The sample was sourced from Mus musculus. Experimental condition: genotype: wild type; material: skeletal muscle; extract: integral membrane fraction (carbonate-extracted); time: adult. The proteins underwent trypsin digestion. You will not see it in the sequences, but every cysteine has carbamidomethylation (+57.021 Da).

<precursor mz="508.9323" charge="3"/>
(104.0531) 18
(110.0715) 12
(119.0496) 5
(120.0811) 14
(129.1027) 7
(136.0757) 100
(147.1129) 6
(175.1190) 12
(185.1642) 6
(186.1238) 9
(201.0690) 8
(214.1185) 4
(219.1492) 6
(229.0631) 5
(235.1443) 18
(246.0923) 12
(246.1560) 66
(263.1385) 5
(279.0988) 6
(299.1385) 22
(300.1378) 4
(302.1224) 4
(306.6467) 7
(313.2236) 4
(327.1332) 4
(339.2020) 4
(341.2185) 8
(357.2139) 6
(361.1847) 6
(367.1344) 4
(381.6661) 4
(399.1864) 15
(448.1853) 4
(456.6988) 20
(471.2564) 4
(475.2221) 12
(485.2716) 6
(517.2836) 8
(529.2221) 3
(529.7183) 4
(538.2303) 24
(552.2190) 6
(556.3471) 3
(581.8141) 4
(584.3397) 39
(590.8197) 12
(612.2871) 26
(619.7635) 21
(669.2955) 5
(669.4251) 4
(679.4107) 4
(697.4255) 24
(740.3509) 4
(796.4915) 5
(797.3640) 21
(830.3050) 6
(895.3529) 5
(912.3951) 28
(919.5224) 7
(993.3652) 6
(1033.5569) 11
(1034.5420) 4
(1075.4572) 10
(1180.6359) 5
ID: MNVFNTEVRSLSK, probability 0.90
Chemical formula: C65H109N19O21S
Theoretical neutral mass: 1523.7766 Da
Explained intensity: 14%
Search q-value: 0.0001
Protein's organism: Mus musculus
Measured neutral mass: 1523.775 Da
Marked peaks:
  104.0531 Imm-M
  120.0811 Imm-F
  590.8197 y10++
  246.0923 b2+
  1033.5569 y9+
  517.2836 y9++
  129.1027 y1-H2O+
  919.5224 y8+
  147.1129 y1+
  229.0631 b2-NH3+
  1180.6359 y10+
  581.8141 y10-H2O++
Likely co-fragmented peptide: DKLVGAIVYYDGQHNDAR, 4+, precursor 509.26. Ions: y1+ 175.1190, y2+ 246.1560, b3+ 357.2139, y3+ 361.1847, b6+ 584.3397, y5+ 612.2871, b7+ 697.4255, b8+ 796.4915, y7+ 797.3640, y8+ 912.3951, y9+ 1075.4572